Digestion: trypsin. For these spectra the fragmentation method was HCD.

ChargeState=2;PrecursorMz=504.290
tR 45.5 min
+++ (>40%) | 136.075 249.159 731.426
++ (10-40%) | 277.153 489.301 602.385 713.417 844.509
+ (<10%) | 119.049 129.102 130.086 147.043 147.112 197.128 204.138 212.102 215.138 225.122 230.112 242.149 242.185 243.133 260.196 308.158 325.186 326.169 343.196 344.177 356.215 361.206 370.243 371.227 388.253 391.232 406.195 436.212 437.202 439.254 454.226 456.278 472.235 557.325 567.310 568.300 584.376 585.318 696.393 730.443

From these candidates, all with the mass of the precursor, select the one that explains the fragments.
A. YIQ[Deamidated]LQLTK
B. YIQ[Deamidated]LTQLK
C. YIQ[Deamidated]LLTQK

It is B, YIQ[Deamidated]LTQLK.

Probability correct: 0.99
Assigned peaks: 147.112 = y1; 260.196 = y2; 388.253 = y3; 489.301 = y4; 602.385 = y5; 731.426 = y6; 844.509 = y7; 277.153 = b2; 406.195 = b3; 129.102 = y1-H2O; 130.086 = y1-NH3; 242.185 = y2-H2O; 370.243 = y3-H2O; 371.227 = y3-NH3; 584.376 = y5-H2O; 713.417 = y6-H2O; 249.159 = a2; 197.128 = internal LT-H2O; 212.102 = internal TQ-H2O; 215.138 = internal LT; 230.112 = internal TQ; 242.149 = internal QL; 243.133 = internal IQ[Deamidated]; 325.186 = internal LTQ-H2O; 326.169 = internal Q[Deamidated]LT-H2O; 343.196 = internal LTQ; 344.177 = internal Q[Deamidated]LT; 356.215 = internal IQ[Deamidated]L; 456.278 = internal LTQL; 472.235 = internal Q[Deamidated]LTQ; 136.075 = imm(Y)